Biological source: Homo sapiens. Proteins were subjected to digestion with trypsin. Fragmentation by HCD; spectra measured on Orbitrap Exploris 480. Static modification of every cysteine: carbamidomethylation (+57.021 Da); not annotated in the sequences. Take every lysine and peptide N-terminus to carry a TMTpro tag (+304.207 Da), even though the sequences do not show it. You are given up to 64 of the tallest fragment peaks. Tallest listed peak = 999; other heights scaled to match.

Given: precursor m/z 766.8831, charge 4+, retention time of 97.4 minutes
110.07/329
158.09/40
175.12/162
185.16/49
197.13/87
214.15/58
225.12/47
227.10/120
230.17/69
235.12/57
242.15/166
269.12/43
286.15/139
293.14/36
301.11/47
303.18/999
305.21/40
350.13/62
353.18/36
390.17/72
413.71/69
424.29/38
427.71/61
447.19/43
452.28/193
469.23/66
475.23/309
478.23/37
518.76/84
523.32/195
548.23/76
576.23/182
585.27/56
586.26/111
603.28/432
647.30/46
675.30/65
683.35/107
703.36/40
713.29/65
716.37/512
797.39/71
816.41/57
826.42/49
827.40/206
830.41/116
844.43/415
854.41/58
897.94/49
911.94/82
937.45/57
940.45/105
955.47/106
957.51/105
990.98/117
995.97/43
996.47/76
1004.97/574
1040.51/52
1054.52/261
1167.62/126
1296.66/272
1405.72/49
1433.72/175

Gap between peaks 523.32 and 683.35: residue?
Here the gap is 160.03, a match for cysteine (C) with carbamidomethylation with its residue mass of 160.03.

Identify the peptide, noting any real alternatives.
FACNGTVIEHPEYGEVIQLQGDQR, 99%

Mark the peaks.
175.12 = y1, 303.18 = y2, 475.23 = y4, 603.28 = y5, 716.37 = y6, 844.43 = y7, 957.51 = y8, 1405.72 = y12, 816.41 = y14^2+, 452.28 = b1, 523.32 = b2, 683.35 = b3, 797.39 = b4, 854.41 = b5, 1167.62 = b8, 1296.66 = b9, 1433.72 = b10, 830.41 = b12^2+, 911.94 = b13^2+, 940.45 = b14^2+, 1004.97 = b15^2+, 158.09 = y1-NH3, 286.15 = y2-NH3, 585.27 = y5-H2O, 586.26 = y5-NH3, 293.14 = y5-H2O^2+, 826.42 = y7-H2O, 827.40 = y7-NH3, 413.71 = y7-H2O^2+, 937.45 = b6-H2O, 995.97 = b15-H2O^2+, 996.47 = b15-NH3^2+, 424.29 = a1, 214.15 = int(IQ-CO), 227.10 = int(PE), 235.12 = int(HP), 242.15 = int(IQ), 301.11 = int(QGD), 350.13 = int(EYG), 390.17 = int(PEY), 447.19 = int(PEYG), 576.23 = int(PEYGE), 675.30 = int(PEYGEV), 110.07 = immonium H, 305.21 = tag ion

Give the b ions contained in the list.
b1, b2, b3, b4, b5, b8, b9, b10, b12, b13, b14 and b15.